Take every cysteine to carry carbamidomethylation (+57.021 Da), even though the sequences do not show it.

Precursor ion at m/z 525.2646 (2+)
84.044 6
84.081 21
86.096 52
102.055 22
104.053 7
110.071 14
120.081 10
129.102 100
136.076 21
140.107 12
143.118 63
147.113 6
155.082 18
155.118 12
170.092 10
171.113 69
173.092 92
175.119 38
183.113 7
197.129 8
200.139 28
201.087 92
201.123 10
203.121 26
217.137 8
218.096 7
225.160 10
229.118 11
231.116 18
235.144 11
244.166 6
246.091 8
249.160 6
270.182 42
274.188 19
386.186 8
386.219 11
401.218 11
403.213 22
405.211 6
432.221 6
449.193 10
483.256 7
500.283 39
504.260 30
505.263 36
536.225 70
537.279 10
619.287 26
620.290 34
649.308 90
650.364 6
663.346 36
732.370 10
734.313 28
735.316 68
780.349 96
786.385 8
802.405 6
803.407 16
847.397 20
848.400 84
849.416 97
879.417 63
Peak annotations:
m/z 175.119: y1+
m/z 449.193: y3+
m/z 536.225: y4+
m/z 649.308: y5+
m/z 780.349: y6+
m/z 879.417: y7+
m/z 171.113: b2+
m/z 270.182: b3+
m/z 401.218: b4+
m/z 143.118: a2+
m/z 86.096: immonium L/I
m/z 104.053: immonium M
Sequences that fit:
  AVVMISCNR (99%)
Mods: only the fixed ones | Chemical formula: C42H76N14O13S2 | Error: -1.1 ppm | Share of listed intensity explained: 33% | Backbone bonds with an ion: 6 of 8 | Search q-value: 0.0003 | From protein: Cation-dependent mannose-6-phosphate receptor (M6PR, P20645) | Protein's organism: Homo sapiens | Neutral mass: 1048.515 Da | Order not shown by the fragments: A1-V2, C7-N8
Likely also present: AELDDTPMR, 2+, precursor 524.24. Ions: b2+ 201.087, y3+ 403.213, y4+ 504.260, y5+ 619.287, y6+ 734.313, y7+ 847.397

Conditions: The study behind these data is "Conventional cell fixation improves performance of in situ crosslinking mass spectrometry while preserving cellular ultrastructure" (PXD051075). Species in the dataset: Escherichia coli and Homo sapiens. Recorded for this sample: strain: A549; material: cells; treatment: 4% formaldehyde fixation; dose: 1 mM labeling reagent; time: 30 min labeling; medium: Ham's F-12K with 10% FBS. Digestion protease: trypsin. Instrument: Orbitrap Eclipse (fragmentation by HCD).